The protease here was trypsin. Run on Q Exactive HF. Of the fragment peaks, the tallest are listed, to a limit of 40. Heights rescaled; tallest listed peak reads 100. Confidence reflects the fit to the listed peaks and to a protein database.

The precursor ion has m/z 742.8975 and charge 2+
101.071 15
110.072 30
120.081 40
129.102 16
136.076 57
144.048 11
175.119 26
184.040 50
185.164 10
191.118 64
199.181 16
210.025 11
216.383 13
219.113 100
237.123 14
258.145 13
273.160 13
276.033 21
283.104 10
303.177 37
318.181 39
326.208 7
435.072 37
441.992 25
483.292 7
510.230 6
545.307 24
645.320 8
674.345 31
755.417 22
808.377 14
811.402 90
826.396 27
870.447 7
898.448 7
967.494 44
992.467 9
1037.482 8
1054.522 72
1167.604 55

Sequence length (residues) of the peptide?
The peptide has 13 residues.

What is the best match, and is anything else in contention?
AFVLSGVHELEQR, 0.99

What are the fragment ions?
175.119: y1, 303.177: y2, 545.307: y4, 674.345: y5, 811.402: y6, 967.494: y8, 1054.522: y9, 1167.604: y10, 219.113: b2, 318.181: b3, 191.118: a2, 258.145: internal LSG, 101.071: imm. Q, 110.072: imm. H, 120.081: imm. F

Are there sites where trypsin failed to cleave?
Zero missed sites.

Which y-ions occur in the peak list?
y1, y2, y4, y5, y6, y8, y9 and y10.